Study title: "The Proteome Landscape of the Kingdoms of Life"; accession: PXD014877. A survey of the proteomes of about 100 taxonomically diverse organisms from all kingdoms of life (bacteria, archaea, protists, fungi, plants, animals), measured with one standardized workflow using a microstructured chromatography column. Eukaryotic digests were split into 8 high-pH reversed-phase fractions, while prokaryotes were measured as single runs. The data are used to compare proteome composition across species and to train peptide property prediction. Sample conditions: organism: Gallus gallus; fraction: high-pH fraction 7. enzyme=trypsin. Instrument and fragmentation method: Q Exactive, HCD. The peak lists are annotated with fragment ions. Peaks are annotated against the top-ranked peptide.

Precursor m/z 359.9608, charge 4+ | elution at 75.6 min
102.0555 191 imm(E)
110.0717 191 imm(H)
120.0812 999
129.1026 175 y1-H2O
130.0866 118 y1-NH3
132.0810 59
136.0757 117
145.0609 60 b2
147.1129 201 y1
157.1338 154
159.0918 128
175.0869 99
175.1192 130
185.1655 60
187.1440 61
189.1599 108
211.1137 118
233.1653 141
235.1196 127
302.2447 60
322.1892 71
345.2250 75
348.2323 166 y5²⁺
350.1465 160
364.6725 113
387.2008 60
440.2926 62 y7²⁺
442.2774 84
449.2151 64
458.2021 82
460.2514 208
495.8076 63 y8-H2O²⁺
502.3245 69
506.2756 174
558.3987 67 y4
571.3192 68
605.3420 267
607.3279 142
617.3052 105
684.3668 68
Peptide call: GSGNLEAIHIIK[+57.0215]K
Estimated confidence: doubtful, 25%
Alternative assignments: GSGNLEAIHLIK[+57.0215]K (doubtful, 10%)
Mass alone cannot separate the I and L versions.
Neutral mass: 1435.814 Da